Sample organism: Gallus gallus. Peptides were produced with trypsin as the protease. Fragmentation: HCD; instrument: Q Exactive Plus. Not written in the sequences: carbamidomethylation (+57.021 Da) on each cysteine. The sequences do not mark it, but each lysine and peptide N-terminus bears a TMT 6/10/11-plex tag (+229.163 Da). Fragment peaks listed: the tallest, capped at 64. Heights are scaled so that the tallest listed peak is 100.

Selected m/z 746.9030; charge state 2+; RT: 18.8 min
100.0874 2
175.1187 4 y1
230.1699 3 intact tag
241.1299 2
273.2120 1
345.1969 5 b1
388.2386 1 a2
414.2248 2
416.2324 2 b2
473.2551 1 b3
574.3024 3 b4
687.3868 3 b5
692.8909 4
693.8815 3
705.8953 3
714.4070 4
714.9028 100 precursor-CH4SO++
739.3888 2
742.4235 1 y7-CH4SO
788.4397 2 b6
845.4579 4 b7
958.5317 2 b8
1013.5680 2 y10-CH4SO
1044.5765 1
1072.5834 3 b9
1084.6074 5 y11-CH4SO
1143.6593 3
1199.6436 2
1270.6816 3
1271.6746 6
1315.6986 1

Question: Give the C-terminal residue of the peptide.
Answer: Arginine (R).

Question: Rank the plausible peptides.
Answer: DAGTITGLNVM(+15.99)R (very high)